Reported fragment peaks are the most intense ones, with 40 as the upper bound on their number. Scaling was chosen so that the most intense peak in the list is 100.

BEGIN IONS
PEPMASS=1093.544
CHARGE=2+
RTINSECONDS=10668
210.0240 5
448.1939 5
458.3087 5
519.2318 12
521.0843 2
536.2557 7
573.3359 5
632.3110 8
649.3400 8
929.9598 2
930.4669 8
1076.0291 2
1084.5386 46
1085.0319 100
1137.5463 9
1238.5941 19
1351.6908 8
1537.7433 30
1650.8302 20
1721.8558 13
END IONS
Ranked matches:
* QAQHALGEITGAFSSDDLLGR 0.90
Monoisotopic mass: 2185.0764 Da; Intensity explained: 97%; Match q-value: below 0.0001; Protein match: tRNA modification GTPase MnmE (mnmE, P0A175); Protein's organism: Pseudomonas putida; Precursor neutral mass: 2185.073 Da; Order not fixed by the main ion series: Q1-Q3, G7-E8, G11-D16, L18-R21
Marked peaks: 448.1939 is b4-NH3 | 458.3087 is y4 | 519.2318 is b5-NH3 | 536.2557 is b5 | 573.3359 is y5 | 632.3110 is b6-NH3 | 649.3400 is b6 | 929.9598 is y18++ | 930.4669 is b9-H2O | 1084.5386 is prec-H2O++ | 1085.0319 is prec-NH3++ | 1137.5463 is y11 | 1238.5941 is y12 | 1351.6908 is y13 | 1537.7433 is y15 | 1650.8302 is y16 | 1721.8558 is y17

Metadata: The specimen is from Pseudomonas putida KT2440. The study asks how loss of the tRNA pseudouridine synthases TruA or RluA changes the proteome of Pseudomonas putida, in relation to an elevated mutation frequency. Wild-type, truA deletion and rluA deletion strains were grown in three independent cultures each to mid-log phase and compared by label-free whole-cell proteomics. Sample details: strain: PaW85 (KT2440 isogenic); material: whole cells; genotype: rluA deletion; medium: M9 glucose + casamino acids; time: mid-log phase. Enzyme used for proteolysis: trypsin. Acquired on LTQ Orbitrap XL.